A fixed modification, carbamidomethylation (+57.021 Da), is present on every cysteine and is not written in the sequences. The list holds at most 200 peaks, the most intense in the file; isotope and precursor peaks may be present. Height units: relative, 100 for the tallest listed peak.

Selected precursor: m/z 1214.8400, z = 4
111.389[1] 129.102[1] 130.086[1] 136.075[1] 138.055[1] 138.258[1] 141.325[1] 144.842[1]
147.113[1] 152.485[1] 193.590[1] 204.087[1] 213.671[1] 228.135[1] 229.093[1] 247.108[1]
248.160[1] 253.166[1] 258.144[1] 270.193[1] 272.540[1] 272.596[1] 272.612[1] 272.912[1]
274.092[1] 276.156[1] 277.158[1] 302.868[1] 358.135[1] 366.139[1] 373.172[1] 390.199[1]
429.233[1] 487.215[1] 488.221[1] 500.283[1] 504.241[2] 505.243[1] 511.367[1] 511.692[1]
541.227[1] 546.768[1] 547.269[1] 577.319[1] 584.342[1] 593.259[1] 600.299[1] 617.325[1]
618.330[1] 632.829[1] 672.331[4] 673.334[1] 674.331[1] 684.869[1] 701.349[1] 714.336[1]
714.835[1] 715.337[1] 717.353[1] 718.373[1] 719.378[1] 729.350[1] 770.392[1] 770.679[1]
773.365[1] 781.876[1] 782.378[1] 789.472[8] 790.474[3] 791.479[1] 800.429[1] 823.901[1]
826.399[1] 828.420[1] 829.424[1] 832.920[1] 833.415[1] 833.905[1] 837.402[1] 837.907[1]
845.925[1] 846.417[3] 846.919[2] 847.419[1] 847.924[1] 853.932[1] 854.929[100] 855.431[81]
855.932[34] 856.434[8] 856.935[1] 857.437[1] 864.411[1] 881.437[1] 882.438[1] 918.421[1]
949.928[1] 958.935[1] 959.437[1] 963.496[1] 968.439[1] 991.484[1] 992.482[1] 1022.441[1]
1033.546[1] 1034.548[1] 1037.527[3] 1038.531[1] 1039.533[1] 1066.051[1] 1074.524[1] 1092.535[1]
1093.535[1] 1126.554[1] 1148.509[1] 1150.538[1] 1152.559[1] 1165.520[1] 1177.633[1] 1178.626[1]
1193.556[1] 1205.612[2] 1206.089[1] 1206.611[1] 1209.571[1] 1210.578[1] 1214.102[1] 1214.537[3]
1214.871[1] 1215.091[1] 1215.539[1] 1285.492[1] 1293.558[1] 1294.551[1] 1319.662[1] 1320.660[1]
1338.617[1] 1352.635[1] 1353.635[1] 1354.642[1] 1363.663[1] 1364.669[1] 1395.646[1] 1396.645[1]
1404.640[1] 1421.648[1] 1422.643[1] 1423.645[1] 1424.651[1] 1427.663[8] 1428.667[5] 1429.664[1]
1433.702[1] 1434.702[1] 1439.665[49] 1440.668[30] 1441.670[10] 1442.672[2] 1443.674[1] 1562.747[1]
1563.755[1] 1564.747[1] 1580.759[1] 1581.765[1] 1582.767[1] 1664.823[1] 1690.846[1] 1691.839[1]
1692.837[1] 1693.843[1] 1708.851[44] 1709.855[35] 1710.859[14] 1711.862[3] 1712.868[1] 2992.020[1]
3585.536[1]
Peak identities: 147.113 y1 +K; 276.156 y2 +E; 390.199 y3 +N; 504.241 y4 +N; 617.325 y5 +L; 718.373 y6 +T; 881.437 y7 +Y; 1037.527 y9 +GV; 1152.559 y10 +D; 1209.571 y11 +G; 1338.617 y12 +E; 1439.665 y13 +T; 1708.851 y15 +LR; 854.929 y15^2+; 129.102 y1-18; 130.086 y1-17; 258.144 y2-18; 373.172 y3-17; 487.215 y4-17; 600.299 y5-17; 701.349 y6-17; 864.411 y7-17; 1421.648 y13-18; 1422.643 y13-17; 1690.846 y15-18; 845.925 y15-18^2+; 846.417 y15-17^2+; 228.135 internal LN; 229.093 internal NN; 270.193 internal LR; 358.135 internal NNE; 500.283 internal LRTE; 136.075 imm Y; 277.158 y2 13C; 488.221 y4-17 13C; 505.243 y4 13C; 618.330 y5 13C; 719.378 y6 13C; 846.919 y15-17^2+ 13C; 847.419 y15-17^2+ 13C2; 847.924 y15-17^2+ 13C3; 855.431 y15^2+ 13C; 855.932 y15^2+ 13C2; 856.434 y15^2+ 13C3; 882.438 y7 13C; 1038.531 y9 13C; 1039.533 y9 13C2; 1210.578 y11 13C; 1423.645 y13-17 13C; 1424.651 y13-17 13C2; 1440.668 y13 13C; 1441.670 y13 13C2; 1442.672 y13 13C3; 1691.839 y15-18 13C; 1692.837 y15-18 13C2; 1693.843 y15-18 13C3; 1709.855 y15 13C; 1710.859 y15 13C2; 1711.862 y15 13C3
Possible identities: {"[Carbamyl]-CPKPPEIAHGYVEHSVRYQCKNYYKLRTEGDGVYTLNNEK": "55%"}
Precursor neutral mass: 4855.331 Da

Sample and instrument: Derived from Homo sapiens. Fragmentation used: HCD.